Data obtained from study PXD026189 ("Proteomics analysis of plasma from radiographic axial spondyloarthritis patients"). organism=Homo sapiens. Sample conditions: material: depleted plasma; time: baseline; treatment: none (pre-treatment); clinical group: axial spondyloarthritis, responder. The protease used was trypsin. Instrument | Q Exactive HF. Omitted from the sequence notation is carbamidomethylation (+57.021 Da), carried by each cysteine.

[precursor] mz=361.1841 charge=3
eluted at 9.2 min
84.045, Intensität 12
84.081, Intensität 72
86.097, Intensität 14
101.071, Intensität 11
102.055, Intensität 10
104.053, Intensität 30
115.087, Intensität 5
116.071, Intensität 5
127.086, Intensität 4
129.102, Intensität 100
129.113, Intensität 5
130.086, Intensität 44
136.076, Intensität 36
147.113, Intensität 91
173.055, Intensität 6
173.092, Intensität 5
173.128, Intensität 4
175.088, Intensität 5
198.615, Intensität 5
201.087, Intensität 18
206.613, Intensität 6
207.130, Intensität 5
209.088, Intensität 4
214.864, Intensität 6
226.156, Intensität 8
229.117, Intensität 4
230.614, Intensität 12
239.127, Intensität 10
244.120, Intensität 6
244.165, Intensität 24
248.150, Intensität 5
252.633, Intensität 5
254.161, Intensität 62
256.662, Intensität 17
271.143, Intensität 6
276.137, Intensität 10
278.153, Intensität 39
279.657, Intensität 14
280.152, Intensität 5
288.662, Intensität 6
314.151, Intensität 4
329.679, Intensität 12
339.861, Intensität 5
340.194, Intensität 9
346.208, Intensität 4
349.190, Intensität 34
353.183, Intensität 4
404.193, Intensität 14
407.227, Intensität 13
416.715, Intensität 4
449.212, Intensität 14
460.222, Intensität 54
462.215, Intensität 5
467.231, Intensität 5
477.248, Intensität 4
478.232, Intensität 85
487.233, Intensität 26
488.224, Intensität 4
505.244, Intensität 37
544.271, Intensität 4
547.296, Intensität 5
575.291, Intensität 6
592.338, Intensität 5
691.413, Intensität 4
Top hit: M[Oxidation]KQTVEAMK [99%]
Modified residues: oxidation on M1; Theoretical neutral mass: 1080.5308 Da; Precursor error: -0.3 ppm; Intensity explained: 67%; Bonds covered: 7 of 8; Taxon: Homo sapiens; Measured neutral mass: 1080.530 Da; Order not fixed by the main ion series: M1-K2
Peak assignments:
m/z 84.05: immonium E-H2O
m/z 84.08: immonium K-NH3
m/z 101.07: immonium Q
m/z 102.06: immonium E
m/z 104.05: immonium M
m/z 129.10: y(1)-H2O
m/z 130.09: y(1)-NH3
m/z 147.11: y(1)
m/z 173.09: internal-EA-CO
m/z 201.09: internal-EA
m/z 229.12: internal-VE
m/z 230.61: y(4)-H2O²⁺
m/z 244.12: b(4)-H2O²⁺
m/z 276.14: b(2)
m/z 278.15: y(2)
m/z 280.15: y(5)-H2O²⁺
m/z 340.19: b(3)-CH4SO
m/z 349.19: y(3)
m/z 404.19: b(3)
m/z 460.22: y(4)-H2O
m/z 477.25: a(4)
m/z 478.23: y(4)
m/z 487.23: b(4)-H2O
m/z 505.24: b(4)